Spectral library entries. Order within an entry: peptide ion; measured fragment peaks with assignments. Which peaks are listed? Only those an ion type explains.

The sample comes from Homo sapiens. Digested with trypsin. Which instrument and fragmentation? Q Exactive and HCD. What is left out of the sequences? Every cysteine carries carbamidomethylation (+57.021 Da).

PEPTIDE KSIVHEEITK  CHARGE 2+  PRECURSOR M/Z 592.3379
101.108	9	a1
110.072	18	imm. H
129.102	100	y1-H2O
130.086	22	y1-NH3
147.113	42	y1
173.129	5	internal-SI-CO
198.124	8	b2-H2O
199.107	3	b2-NH3
201.123	4	internal-SI
216.134	11	b2
230.150	13	y2-H2O
248.160	47	y2
311.206	3	b3-H2O
329.218	4	b3
350.219	16	internal-IVH
361.244	14	y3
378.697	9	y6^2
396.152	6	internal-HEE
400.291	7	a4
410.277	4	b4-H2O
412.217	9	b7^2
428.231	11	y7^2
428.286	9	b4
468.761	4	b8^2
484.774	4	y8^2
490.286	13	y4
495.218	7	internal-VHEE
509.234	8	internal-HEEI
519.285	11	b9^2
528.288	25	y9^2
565.345	12	b5
583.333	20	precursor-H2O^2
583.826	24	precursor-NH3^2
619.328	22	y5
694.386	8	b6
738.373	4	y6-H2O
756.386	68	y6
823.432	23	b7
855.455	51	y7
908.518	7	a8
936.514	25	b8
968.539	25	y8
1019.546	4	b9-H2O
1037.559	19	b9
1055.570	65	y9
ID confidence: near certain, 99%

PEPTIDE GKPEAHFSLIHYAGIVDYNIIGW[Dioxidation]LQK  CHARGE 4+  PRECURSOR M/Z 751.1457
110.071	16	imm. H
120.081	11	imm. F
129.102	53	y1-H2O
130.086	12	y1-NH3
136.076	91	imm. Y
147.113	20	y1
171.113	8	internal-GI
186.124	19	b2
200.139	10	internal-NI-CO
228.134	6	internal-NI
242.150	22	internal-LQ
251.102	15	internal-DY-CO
257.160	11	y2-H2O
258.145	20	y2-NH3
275.171	18	y2
276.098	10	internal-GW[Dioxidation]
278.113	14	internal-YN
279.097	6	internal-DY
332.161	6	internal-W[Dioxidation]L
388.255	81	y3
389.181	12	internal-IGW[Dioxidation]
393.139	7	internal-DYN
606.324	7	y4
609.324	14	b11^2
612.653	9	b17^3
620.313	10	b6
663.344	84	y5
690.855	13	b12^2
704.869	8	y24^4
726.373	16	b13^2
754.884	40	b14^2
767.382	7	b7
776.428	92	y6
811.426	51	b15^2
860.960	24	b16^2
889.515	16	y7
918.473	100	b17^2
967.498	6	b9
1000.005	25	b18^2
1003.553	11	y8
1048.518	9	b19-NH3^2
1057.026	55	b19^2
1080.583	16	b10
1113.571	9	b20^2
1114.070	15	b20^2 M+1
1217.640	11	b11
ID confidence: very likely, 90%